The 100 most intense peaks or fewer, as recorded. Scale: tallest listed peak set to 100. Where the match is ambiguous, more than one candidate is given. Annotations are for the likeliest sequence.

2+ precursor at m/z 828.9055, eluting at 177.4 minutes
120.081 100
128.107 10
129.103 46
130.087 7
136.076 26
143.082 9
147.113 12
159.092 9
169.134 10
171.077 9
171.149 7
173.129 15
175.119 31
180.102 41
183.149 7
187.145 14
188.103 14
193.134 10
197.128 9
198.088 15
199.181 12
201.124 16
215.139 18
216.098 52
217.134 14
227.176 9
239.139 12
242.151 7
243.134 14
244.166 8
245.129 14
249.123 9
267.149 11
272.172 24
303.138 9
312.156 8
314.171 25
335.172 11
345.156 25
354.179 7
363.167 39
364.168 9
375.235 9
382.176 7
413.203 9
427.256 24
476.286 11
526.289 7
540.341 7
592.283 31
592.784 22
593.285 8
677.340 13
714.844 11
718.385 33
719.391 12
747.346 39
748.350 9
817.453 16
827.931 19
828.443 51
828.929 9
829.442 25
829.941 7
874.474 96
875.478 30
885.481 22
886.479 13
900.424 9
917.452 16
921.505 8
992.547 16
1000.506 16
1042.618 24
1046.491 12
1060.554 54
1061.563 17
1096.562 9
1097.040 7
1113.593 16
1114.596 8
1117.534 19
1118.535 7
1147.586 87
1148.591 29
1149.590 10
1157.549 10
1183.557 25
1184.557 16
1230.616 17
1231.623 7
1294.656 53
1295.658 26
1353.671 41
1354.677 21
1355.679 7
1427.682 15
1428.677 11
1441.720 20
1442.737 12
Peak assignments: 175.119 [y1 +R], 375.235 [y3 +SL], 476.286 [y4 +T], 718.385 [y6 +NQ], 817.453 [y7 +V], 874.474 [y8 +G], 1060.554 [y9 +W], 1147.586 [y10 +S], 1294.656 [y11 +F], 1441.720 [y12 +F], 216.098 [b2 +NT], 363.167 [b3 +F], 198.088 [b2-H2O], 345.156 [b3-H2O], 188.103 [a2], 335.172 [a3], 173.129 [internal SL-CO], 201.124 [internal SL], 249.123 [internal TF], 364.168 [internal FFS-H2O], 382.176 [internal FFS], 120.081 [imm F], 159.092 [imm W], 719.391 [y6 iso1], 875.478 [y8 iso1], 1061.563 [y9 iso1], 1148.591 [y10 iso1], 1149.590 [y10 iso2], 1295.658 [y11 iso1]
What it could be: {"NTFFSWGVNQTSLR": "highly likely"}
Chemical formula: C75H109N21O22
Calculated mass: 1655.8056 Da
Source protein: carnitine O-palmitoyltransferase (whd, Q9V3K9)
Observed mass: 1655.796 Da

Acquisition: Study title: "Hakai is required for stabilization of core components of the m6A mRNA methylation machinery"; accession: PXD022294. This sample is of Drosophila melanogaster origin. Sample conditions: strain: S2R+; material: cells; genotype: control knockdown (lacZ dsRNA). The proteins underwent trypsin digestion. Fragment spectra were generated by HCD and measured on Q Exactive Plus.